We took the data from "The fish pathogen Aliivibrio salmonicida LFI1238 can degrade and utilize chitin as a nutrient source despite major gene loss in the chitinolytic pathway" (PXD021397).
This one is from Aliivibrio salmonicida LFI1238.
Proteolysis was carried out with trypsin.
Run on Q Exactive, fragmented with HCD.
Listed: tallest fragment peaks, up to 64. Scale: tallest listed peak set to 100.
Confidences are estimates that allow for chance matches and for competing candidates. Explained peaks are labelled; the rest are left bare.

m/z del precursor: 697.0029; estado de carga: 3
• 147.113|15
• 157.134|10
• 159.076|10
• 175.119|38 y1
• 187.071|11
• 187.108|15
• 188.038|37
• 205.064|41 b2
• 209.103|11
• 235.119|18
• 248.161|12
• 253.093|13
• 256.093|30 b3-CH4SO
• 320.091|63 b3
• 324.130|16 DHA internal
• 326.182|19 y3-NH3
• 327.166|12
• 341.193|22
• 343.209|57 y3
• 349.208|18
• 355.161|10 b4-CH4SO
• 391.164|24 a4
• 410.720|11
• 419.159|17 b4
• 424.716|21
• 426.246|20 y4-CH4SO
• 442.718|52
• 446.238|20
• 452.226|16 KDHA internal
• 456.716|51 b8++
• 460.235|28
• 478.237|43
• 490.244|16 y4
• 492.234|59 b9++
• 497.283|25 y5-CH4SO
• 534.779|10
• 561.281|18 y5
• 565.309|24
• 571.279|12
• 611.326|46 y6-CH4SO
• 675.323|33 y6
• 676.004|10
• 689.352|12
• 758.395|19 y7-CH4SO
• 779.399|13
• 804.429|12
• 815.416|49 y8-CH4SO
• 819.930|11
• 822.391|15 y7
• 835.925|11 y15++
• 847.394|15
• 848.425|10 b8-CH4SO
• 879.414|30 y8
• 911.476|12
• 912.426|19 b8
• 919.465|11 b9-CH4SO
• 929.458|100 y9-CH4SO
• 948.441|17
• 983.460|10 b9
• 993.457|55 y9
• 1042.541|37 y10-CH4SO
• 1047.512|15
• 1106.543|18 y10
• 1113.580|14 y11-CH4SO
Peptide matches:
1. GM(+15.99)DVLKDHAINGFNAM(+15.99)PAR (99%)
Modifications: oxidation on M2 and oxidation on M16
Formula: C88H141N27O28S2
Calculated mass: 2087.9881 Da
Matched intensity: 65%
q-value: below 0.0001
Source protein: Cytochrome c (VSAL_I0093, B6EP52)
Residues the ladder does not order: G1-M2, L5-H8, P17-A18